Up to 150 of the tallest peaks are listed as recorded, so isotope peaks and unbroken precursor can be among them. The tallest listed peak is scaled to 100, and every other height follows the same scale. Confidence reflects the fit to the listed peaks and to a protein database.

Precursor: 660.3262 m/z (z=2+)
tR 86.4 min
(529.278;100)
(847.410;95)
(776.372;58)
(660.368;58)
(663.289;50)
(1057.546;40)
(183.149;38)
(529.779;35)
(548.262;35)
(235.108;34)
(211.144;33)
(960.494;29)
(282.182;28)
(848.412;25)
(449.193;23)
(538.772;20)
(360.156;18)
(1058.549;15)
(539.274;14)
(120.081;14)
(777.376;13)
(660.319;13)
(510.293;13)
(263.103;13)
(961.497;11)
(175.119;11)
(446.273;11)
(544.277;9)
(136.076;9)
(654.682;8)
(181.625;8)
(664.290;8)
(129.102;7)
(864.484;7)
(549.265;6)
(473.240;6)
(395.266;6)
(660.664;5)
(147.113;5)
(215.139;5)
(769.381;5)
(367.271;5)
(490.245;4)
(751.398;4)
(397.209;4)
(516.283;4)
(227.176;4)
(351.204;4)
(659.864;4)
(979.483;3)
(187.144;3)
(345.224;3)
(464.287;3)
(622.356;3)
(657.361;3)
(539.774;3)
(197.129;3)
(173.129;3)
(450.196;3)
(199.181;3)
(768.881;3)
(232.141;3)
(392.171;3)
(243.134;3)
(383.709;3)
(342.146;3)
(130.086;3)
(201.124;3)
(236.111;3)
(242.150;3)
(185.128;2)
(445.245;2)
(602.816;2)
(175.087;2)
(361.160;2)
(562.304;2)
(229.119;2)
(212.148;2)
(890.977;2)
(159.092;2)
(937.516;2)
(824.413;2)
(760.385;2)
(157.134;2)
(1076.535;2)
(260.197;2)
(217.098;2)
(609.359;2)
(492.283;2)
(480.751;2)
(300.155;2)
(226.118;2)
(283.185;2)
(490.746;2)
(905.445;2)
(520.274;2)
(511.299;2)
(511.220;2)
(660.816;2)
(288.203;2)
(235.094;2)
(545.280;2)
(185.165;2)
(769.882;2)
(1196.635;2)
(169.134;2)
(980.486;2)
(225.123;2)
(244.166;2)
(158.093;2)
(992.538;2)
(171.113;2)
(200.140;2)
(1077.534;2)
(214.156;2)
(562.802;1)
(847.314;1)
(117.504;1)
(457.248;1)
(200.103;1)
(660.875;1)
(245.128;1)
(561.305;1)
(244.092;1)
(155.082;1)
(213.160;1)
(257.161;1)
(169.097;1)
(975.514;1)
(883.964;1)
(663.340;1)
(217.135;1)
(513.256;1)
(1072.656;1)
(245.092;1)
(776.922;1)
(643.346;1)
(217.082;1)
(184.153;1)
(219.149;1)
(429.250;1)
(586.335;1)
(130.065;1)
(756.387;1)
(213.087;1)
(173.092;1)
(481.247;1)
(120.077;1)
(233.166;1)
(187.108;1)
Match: DFPLALDVGC(+57.02)GR (prob. 99%)
PTMs: carbamidomethylation on C10 | Formula: C57H90N16O18S | Calculated monoisotopic mass: 1318.6340 Da | Error: +2.9 ppm | Cleavages seen: 11 of 11 | Protein: Arginine-hydroxylase NDUFAF5, mitochondrial (Ndufaf5, G3HX55)
Fragment matches:
mz,ion
120.081,immonium F
157.134,int. LA-CO
158.093,y1-NH3
175.119,y1
183.149,int. PL-CO
184.153,int. PL-CO 13C
185.128,int. LA
201.124,int. LD-CO
211.144,int. PL
212.148,int. PL 13C
217.135,int. FP-CO
229.119,int. LD
232.141,y2
235.108,a2
236.111,a2 13C
245.092,b2-H2O
245.128,int. FP
263.103,b2
282.182,int. PLA
283.185,int. PLA 13C
300.155,int. ALD
342.146,b3-H2O
360.156,b3
361.160,b3 13C
392.171,y3
395.266,int. PLAL
429.250,int. FPLA
445.245,a4
449.193,y4
450.196,y4 13C
473.240,b4
480.751,y9^2
510.293,int. PLALD
511.299,int. PLALD 13C
516.283,a5
520.274,y10-H2O^2
529.278,y10^2
529.779,y10^2 13C
544.277,b5
545.280,b5 13C
548.262,y5
549.265,y5 13C
602.816,y11^2
609.359,int. PLALDV
657.361,b6
663.289,y6
664.290,y6 13C
776.372,y7
777.376,y7 13C
847.410,y8
848.412,y8 13C
960.494,y9
961.497,y9 13C
1057.546,y10
1058.549,y10 13C

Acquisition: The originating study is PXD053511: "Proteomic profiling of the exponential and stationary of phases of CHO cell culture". Sample species: Cricetulus griseus. Sample conditions: strain: CHO-K1GS (non-antibody producing); material: cell pellet; medium: CD FortiCHO with 4 mM L-glutamine; treatment: cycloheximide before harvest; dose: 100 µg/ml for 5 min; time: 96 h (exponential phase). Digestion was done with trypsin. Instrument: Orbitrap Eclipse, HCD.